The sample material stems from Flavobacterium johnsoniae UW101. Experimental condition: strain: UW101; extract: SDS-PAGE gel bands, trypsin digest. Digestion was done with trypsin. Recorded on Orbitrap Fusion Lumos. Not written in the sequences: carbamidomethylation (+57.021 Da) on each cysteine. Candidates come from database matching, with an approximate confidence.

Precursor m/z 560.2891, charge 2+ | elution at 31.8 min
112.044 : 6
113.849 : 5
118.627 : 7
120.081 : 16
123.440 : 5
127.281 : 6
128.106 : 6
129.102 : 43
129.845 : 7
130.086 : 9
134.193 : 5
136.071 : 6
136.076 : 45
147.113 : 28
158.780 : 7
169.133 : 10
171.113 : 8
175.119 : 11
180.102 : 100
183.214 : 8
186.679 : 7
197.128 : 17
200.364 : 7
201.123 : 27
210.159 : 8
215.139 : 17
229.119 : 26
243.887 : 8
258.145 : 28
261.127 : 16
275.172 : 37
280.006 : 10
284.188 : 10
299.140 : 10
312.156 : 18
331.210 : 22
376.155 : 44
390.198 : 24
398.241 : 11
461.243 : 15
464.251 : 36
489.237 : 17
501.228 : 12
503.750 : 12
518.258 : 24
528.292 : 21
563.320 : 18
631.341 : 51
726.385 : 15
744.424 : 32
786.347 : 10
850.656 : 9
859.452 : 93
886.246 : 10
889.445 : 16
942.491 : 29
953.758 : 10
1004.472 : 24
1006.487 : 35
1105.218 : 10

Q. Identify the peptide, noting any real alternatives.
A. IM[+15.9949]DILQDQK (confident, 99%)

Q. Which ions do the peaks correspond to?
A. 129.102 y1-H2O; 130.086 y1-NH3; 147.113 y1; 197.128 b2-CH4SO; 258.145 y2-NH3; 261.127 b2; 275.172 y2; 312.156 b3-CH4SO; 376.155 b3; 390.198 y3; 461.243 a4; 489.237 b4; 501.228 y4-NH3; 503.750 y8++; 518.258 y4; 528.292 p-CH4SO++; 631.341 y5; 744.424 y6; 859.452 y7; 942.491 y8-CH4SO; 1006.487 y8
Likely interfering peptide: IDYYVGPYK (2+), giving 229.119 b2; 464.251 y4; 563.320 y5; 726.385 y6; 889.445 y7; 1004.472 y8